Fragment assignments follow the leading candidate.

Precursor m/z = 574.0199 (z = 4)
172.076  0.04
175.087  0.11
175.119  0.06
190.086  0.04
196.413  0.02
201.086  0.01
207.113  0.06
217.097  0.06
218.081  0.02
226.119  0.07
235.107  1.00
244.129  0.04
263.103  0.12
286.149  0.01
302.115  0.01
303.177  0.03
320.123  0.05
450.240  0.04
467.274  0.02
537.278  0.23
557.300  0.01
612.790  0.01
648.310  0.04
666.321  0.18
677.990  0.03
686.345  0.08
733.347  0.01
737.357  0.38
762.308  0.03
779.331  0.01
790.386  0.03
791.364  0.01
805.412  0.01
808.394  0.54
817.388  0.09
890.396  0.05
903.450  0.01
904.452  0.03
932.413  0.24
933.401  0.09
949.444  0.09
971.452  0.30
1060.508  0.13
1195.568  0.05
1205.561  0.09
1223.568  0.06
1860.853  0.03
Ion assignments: 175.119 [y1 +R] | 303.177 [y2 +Q] | 537.278 [y4 +SF] | 666.321 [y5 +E] | 737.357 [y6 +A] | 808.394 [y7 +A] | 971.452 [y8 +Y] | 1860.853 [y15] | 263.103 [b2 +DF] | 320.123 [b3 +G] | 286.149 [y2-NH3] | 648.310 [y5-H2O] | 790.386 [y7-H2O] | 791.364 [y7-NH3] | 302.115 [b3-H2O] | 235.107 [a2] | 201.086 [internal AE] | 244.129 [internal DK]
Shortlist:
1. DFGITREEMDKYAAESFQR, 99%
Chemical formula: C99H149N27O34S
Precursor error: +1.0 ppm
Intensity explained: 66%
Bonds covered: 10 of 18
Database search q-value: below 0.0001
Species: Sordaria macrospora
Measured neutral mass: 2292.050 Da
Residues whose order the peaks leave open: D1-F2, T5-K11, S16-F17

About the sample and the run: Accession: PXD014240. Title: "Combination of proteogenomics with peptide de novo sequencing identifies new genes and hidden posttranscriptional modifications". The sample is from Sordaria macrospora. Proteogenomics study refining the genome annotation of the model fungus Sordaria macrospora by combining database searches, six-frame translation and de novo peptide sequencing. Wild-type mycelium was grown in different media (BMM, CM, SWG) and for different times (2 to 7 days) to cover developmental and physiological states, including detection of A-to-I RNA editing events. Conditions of this sample: strain: R19027 (wild type); genotype: wild type; genome: PRJNA391581; material: mycelium; time: 7 days; medium: BMM liquid medium; method: trypsin digestion, pH 8. Digest: trypsin.